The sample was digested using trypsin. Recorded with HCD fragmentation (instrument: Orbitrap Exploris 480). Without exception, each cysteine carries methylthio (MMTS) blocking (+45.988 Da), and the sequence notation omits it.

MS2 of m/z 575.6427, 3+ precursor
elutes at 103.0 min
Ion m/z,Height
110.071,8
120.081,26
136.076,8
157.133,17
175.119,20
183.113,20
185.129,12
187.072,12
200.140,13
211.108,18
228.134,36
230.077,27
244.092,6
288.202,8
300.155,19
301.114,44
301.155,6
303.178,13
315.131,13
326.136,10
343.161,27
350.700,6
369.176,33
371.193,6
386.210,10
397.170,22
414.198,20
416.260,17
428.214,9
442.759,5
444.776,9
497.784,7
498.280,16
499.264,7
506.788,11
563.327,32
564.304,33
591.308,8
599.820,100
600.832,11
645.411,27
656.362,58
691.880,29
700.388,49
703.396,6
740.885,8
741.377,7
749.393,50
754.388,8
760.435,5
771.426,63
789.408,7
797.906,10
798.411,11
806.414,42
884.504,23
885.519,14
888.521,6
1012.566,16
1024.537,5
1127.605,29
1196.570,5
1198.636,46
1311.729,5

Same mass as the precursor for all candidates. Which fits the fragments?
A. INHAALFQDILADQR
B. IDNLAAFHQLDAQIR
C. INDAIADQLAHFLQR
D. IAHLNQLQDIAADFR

C - INDAIADQLAHFLQR. Matched b and y ions stand at 5 for A, 10 for B, 23 for C and 3 for D.

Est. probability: 0.99
Annotation: 175.119 y1, 303.178 y2, 416.260 y3, 563.327 y4, 700.388 y5, 350.700 y5++, 771.426 y6, 884.504 y7, 442.759 y7++, 1012.566 y8, 506.788 y8++, 1127.605 y9, 564.304 y9++, 1198.636 y10, 599.820 y10++, 1311.729 y11, 656.362 y11++, 691.880 y12++, 749.393 y13++, 806.414 y14++, 228.134 b2, 343.161 b3, 414.198 b4, 498.280 y8-NH3++, 591.308 y10-NH3++, 740.885 y13-NH3++, 797.906 y14-NH3++, 211.108 b2-NH3, 326.136 b3-NH3, 397.170 b4-NH3, 200.140 a2, 157.133 int(AI-CO), 185.129 int(AI), 187.072 int(DA), 230.077 int(ND), 244.092 int(DQ), 300.155 int(DAI), 301.114 int(NDA), 315.131 int(ADQ), 371.193 int(DAIA), 428.214 int(IADQ), 110.071 immonium H, 120.081 immonium F, 798.411 y14-NH3++ isotope